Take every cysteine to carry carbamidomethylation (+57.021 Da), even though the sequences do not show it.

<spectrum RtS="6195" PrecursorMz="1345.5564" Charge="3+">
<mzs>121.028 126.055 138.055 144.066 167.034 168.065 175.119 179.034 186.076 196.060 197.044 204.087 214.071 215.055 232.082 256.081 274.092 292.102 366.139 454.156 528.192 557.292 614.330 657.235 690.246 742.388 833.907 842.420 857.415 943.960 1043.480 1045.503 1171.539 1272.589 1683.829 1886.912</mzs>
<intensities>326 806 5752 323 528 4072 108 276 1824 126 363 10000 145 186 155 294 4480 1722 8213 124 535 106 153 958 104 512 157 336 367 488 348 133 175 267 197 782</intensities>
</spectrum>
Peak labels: y1 at 175.119, y4 at 614.330, y5 at 742.388, y6 at 857.415, y8 at 1043.480, y9 at 1171.539, y10 at 1272.589, HexNAc fragment at 138.055, HexNAc fragment at 144.066, HexNAc-2H2O at 168.065, HexNAc-H2O at 186.076, HexNAc at 204.087, HexHexNAc at 366.139, Hex2HexNAc at 528.192, Y0++ at 842.420, Y1++ at 943.960, Y2++ at 1045.503, Y0 at 1683.829, Y1 at 1886.912
Sequence: LANLTQGEDQYYLR with an N-glycan of about 2351 Da, composition not settled 90%
Precursor neutral mass: 4033.647 Da

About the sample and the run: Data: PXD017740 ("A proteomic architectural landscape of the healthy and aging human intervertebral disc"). The sample was prepared from Homo sapiens. Conditions of this sample: material: intervertebral disc; extract: 4M guanidine hydrochloride extract, tryptic peptides; fraction: high pH reversed-phase fraction 2. The digest was prepared with trypsin. The measurements used Orbitrap Fusion Lumos as the mass spectrometer and HCD for fragmentation.